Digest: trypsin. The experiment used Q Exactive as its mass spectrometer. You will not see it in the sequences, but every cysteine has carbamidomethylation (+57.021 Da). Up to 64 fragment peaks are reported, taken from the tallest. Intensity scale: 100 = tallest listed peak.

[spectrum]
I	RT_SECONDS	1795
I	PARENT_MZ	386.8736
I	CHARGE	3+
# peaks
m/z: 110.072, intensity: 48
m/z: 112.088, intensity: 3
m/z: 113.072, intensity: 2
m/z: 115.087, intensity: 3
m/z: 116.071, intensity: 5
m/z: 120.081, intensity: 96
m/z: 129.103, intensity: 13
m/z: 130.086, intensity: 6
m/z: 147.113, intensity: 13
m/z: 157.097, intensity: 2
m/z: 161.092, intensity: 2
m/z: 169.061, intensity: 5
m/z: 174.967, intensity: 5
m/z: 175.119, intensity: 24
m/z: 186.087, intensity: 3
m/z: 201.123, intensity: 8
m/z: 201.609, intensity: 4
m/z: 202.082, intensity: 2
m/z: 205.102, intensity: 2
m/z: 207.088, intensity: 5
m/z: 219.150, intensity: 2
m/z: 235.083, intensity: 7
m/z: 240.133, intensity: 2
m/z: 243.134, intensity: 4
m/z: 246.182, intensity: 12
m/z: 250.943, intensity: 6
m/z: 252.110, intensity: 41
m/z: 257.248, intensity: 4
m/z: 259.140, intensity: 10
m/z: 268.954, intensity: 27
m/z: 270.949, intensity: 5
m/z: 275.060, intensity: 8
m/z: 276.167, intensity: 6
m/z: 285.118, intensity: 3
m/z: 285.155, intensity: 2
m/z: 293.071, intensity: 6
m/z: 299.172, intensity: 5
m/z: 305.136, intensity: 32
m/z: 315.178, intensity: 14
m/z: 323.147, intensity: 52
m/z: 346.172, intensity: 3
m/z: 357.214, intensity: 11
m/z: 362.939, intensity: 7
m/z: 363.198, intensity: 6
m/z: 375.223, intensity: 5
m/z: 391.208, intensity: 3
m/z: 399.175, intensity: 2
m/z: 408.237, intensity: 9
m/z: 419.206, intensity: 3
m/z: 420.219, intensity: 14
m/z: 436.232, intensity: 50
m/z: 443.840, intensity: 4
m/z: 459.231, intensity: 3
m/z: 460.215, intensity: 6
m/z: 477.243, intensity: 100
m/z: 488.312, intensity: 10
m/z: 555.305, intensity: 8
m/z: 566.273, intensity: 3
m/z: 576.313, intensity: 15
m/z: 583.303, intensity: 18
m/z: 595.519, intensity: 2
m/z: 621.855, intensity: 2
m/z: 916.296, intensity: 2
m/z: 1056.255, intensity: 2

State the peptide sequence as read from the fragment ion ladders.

The neutral mass is 1157.599 Da for the 3+ precursor at m/z 386.8736.

y series (read from the C-terminus; start 19.018, water plus a proton):
y1 175.119: +156.101 = R
y2 276.167: +101.048 = T
y3 363.198: +87.031 = S
y4 420.219: +57.021 = G
y5 477.243: +57.024 = G
y6 576.313: +99.070 = V
From the last y ion to the intact peptide (MH+): 582.29 = a stretch of undetermined residues

b ions, from the N-terminus, starting at a proton (1.007):
b2 252.110: +251.103 = a gap, perhaps H + N
b3 323.147: +71.037 = A
b4 436.232: +113.085 = L/I
b5 583.303: +147.071 = F

So far the sequence reads (251.103 Da)ALFVGGSTR, with masses in place of the unread parts. Read L as L or I.

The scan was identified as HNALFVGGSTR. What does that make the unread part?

Gap 251.103 -> HN (251.102)
Whole peptide: calculated 1157.594 Da, measured 1157.599.

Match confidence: 0.99
Assigned peaks: 175.12 is y1 | 276.17 is y2 | 363.20 is y3 | 420.22 is y4 | 477.24 is y5 | 576.31 is y6 | 252.11 is b2 | 323.15 is b3 | 436.23 is b4 | 583.30 is b5 | 259.14 is y2-NH3 | 346.17 is y3-NH3 | 201.61 is y4-H2O 2+ | 459.23 is y5-H2O | 460.22 is y5-NH3 | 235.08 is b2-NH3 | 305.14 is b3-H2O | 419.21 is b4-NH3 | 566.27 is b5-NH3 | 408.24 is a4 | 555.31 is a5 | 129.10 is internal-VG-CO | 157.10 is internal-VG | 186.09 is internal-NA | 202.08 is internal-GGS | 299.17 is internal-NAL | 110.07 is imm H | 112.09 is imm R-NH3 | 120.08 is imm F